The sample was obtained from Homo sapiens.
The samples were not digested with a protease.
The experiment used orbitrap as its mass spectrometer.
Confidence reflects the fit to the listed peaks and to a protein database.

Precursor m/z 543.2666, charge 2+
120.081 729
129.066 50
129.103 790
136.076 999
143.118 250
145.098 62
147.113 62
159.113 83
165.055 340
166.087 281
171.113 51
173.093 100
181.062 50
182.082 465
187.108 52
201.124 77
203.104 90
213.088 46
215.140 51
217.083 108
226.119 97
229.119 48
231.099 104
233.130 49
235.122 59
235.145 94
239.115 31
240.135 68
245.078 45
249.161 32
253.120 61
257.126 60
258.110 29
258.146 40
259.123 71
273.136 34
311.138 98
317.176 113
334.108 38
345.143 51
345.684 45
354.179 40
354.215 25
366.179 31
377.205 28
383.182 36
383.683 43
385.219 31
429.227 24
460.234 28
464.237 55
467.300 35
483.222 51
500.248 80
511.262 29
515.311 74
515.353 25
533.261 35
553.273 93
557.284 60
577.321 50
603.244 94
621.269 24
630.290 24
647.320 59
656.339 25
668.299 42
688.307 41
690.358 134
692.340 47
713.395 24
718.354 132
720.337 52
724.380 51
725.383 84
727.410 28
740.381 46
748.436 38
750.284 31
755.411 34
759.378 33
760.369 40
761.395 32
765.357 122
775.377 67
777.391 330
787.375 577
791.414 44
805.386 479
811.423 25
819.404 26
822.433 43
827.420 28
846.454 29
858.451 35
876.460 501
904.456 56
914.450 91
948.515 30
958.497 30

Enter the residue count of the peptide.
It has 9 residues.

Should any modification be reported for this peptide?
No modification to report.

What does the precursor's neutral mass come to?
Neutral mass = 2 × (m/z − 1.00728) = 1084.519 Da.

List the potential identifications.
VERDFASVY
Reliability: confident, 99%

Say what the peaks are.
ion	m/z
immonium F	120.081
immonium Y	136.076
y1	182.082
a2	201.124
b2	229.119
int. ASV-18	240.135
int. ASV	258.146
b3	385.219
b4-17	483.222
b4	500.248
b5-17	630.290
b5	647.320
a6	690.358
b6	718.354
a7	777.391
b7-18	787.375
b7	805.386
a8	876.460
b8	904.456

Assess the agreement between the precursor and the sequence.
Theory gives m/z 543.2667; the error is then -0.3 ppm.